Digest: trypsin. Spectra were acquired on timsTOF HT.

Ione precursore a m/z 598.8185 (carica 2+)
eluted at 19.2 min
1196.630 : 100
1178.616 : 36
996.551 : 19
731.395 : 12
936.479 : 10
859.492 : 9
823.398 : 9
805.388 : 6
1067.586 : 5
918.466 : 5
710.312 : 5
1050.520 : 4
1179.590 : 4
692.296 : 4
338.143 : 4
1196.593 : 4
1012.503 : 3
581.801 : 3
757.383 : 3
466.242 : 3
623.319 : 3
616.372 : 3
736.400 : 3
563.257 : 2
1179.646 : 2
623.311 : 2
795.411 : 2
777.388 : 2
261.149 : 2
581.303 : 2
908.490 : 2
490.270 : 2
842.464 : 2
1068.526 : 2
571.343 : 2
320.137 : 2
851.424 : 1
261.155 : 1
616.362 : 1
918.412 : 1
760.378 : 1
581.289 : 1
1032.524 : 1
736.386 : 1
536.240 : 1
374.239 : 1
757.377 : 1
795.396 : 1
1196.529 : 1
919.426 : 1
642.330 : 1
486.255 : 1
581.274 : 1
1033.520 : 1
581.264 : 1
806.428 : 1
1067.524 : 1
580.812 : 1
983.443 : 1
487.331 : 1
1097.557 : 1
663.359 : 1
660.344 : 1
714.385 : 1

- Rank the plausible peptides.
  1. EAHKDELINK [very strong, 99%]

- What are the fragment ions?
  261.155: y2, 320.137: b3-18, 338.143: b3, 374.239: y3, 466.242: b4, 486.255: internal-KDEL, 487.331: y4, 490.270: y8-17^2+, 563.257: b5-18, 581.264: b5, 616.362: y5, 692.296: b6-18, 710.312: b6, 731.395: y6, 795.396: a7, 805.388: b7-18, 823.398: b7, 842.464: y7-17, 859.492: y7, 908.490: a8, 918.466: b8-18, 936.479: b8, 996.551: y8, 1032.524: b9-18, 1033.520: b9-18 isotope, 1050.520: b9, 1067.586: y9, 1196.630: prec

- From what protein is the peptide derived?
  Peptidylprolyl isomerase (D1632_14250, A0A3M7L9P6), residues 193 to 202; the same sequence is also encoded elsewhere (other genes: 1).

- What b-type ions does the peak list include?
  b3, b4, b5, b6, b7, b8 and b9.

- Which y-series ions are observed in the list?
  y2, y3, y4, y5, y6, y7, y8 and y9.

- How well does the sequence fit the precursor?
  theoretical_mz=598.8171; error=+2.3 ppm.